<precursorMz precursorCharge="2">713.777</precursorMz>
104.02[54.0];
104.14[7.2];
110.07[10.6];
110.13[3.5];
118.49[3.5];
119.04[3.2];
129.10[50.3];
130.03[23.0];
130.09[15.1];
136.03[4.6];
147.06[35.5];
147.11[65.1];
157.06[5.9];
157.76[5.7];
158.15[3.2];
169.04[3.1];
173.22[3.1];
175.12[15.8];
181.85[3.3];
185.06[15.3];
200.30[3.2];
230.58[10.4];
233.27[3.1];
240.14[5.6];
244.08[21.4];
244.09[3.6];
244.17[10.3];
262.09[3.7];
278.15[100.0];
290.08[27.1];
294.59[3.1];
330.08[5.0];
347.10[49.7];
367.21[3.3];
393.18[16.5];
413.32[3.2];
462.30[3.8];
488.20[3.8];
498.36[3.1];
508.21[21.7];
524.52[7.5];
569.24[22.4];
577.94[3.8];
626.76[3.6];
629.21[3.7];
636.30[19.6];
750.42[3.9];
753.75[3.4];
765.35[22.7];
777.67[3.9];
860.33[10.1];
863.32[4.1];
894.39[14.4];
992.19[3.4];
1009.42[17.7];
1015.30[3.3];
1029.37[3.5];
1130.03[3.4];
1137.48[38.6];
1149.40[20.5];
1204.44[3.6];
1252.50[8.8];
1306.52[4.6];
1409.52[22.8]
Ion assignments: 147.11 -> y(1)+, 278.15 -> y(2)+, 393.18 -> y(3)+, 508.21 -> y(4)+, 636.30 -> y(5)+, 765.35 -> y(6)+, 894.39 -> y(7)+, 1009.42 -> y(8)+, 1137.48 -> y(10)+, 569.24 -> y(10)++, 1252.50 -> y(11)+, 626.76 -> y(11)++, 290.08 -> b(2)+, 347.10 -> b(3)+, 1149.40 -> b(10)+, 129.10 -> y(1)-H2O+, 130.09 -> y(1)-NH3+, 147.06 -> a(1)+, 262.09 -> a(2)+, 244.09 -> int DGA, 488.20 -> int EKDD
Plausible peptides:
#1 C[Propionamide]DGADEEKDDMK, highly likely, 90%
Modified residues: propionamide on C1
Elemental formula: C54H87N15O26S2
Calculated mass: 1425.5388 Da
Bonds covered: 11 of 11
Source protein: Protein LLP homolog (Llph, Q9D945)
Position in protein: 67-78
Taxon: Mus musculus
Order not shown by the fragments: none

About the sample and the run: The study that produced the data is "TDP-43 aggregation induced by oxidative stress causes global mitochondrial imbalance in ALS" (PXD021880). Species: Mus musculus. Digestion enzyme: trypsin. Instrument used: Q Exactive HF. Charge deconvolution was applied to those fragments whose charge was readable.